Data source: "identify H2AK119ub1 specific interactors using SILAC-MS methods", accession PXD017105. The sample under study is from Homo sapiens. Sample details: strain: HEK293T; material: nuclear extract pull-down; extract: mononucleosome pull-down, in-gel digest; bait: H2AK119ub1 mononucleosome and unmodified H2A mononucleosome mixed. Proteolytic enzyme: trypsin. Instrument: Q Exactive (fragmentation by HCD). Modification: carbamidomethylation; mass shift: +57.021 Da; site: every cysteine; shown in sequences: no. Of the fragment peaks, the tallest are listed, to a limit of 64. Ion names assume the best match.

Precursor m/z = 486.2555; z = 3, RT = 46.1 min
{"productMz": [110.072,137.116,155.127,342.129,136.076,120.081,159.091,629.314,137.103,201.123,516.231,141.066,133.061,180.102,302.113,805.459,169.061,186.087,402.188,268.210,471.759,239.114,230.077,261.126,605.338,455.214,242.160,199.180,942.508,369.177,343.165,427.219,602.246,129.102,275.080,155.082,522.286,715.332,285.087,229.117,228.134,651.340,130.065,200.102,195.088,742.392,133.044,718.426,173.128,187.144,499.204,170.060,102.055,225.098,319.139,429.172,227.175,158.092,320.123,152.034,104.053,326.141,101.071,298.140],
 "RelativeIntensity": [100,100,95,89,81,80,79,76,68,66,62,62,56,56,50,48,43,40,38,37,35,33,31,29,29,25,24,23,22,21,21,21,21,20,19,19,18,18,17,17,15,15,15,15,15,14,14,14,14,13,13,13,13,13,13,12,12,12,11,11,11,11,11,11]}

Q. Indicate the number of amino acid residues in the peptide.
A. Number of residues: 13.

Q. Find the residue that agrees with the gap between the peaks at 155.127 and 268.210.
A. They sit 113.083 apart, and that matches leucine or isoleucine (L/I) (residue mass 113.084).

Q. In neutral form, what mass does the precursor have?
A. Evaluating 3 × (m/z − 1.00728) gives 1455.745 Da.

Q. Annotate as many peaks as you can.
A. 155.127: y1 +K[Label:13C(6)15N(2)], 268.210: y2 +L, 605.338: y5 +SSY, 718.426: y6 +L, 805.459: y7 +S, 942.508: y8 +H, 471.759: y8++, 522.286: y9++ +T, 186.087: b2 +AN, 137.116: y1-H2O, 169.061: b2-NH3, 158.092: a2, 110.072: Imm-H, 136.076: Imm-Y

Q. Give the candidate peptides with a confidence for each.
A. {"ANDLTHSLSSYLK[Label:13C(6)15N(2)]": 0.99}

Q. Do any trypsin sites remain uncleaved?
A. No.

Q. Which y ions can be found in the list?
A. y1, y2, y5, y6, y7, y8 and y9.